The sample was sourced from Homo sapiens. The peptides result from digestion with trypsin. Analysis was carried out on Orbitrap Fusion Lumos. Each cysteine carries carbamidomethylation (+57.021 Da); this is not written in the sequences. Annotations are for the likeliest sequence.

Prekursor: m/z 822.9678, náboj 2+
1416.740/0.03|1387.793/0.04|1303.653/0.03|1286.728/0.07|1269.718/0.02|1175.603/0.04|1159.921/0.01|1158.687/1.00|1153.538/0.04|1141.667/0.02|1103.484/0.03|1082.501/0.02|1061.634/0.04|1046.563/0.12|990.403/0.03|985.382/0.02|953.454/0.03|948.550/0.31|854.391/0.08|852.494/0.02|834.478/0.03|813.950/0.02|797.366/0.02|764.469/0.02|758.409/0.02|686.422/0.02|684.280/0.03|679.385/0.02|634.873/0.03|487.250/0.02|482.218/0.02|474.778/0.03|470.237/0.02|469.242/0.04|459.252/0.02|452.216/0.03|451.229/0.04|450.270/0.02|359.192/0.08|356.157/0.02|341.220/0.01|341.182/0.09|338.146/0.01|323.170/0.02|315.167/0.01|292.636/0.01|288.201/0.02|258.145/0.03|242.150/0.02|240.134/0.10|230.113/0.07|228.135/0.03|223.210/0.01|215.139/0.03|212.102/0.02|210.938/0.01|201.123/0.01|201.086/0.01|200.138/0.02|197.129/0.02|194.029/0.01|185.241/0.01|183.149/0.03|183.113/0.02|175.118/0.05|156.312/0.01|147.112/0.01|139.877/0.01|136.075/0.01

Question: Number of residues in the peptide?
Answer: 15 residues in total.

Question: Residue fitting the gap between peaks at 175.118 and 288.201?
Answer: The gap comes to 113.083. The residue that fits is leucine or isoleucine (L/I), residue mass 113.084.

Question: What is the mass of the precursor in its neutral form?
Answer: Computed: 1643.921 Da. Method: (m/z − 1.00728) × 2.

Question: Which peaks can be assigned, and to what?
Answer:
y1+ +R: 175.118
y2+ +I: 288.201
y6+: 764.469
y8+ +PS: 948.550
y8++: 474.778
y9+ +L: 1061.634
y10+ +P: 1158.687
y12+ +TQ: 1387.793
b3+ +GSI: 258.145
b4+ +T: 359.192
b5+ +Q: 487.250
y7-NH3+: 834.478
y10-NH3+: 1141.667
y11-NH3+: 1269.718
y11-H2O++: 634.873
b3-H2O+: 240.134
b4-H2O+: 341.182
b5-H2O+: 469.242
a5+: 459.252
int SI-H2O: 183.113
int IT-H2O: 197.129
int SI: 201.123
int TQ-H2O: 212.102
int IT: 215.139
int TQ: 230.113
imm. Y: 136.075

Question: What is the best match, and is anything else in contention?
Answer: GSITQPLPSSYLIIR
Estimated probability: 99%

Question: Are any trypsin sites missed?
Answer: None were missed.

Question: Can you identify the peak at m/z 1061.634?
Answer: The ion at m/z 1061.634 is y9+, corresponding to the last 9 residues (LPSSYLIIR), charge 1+.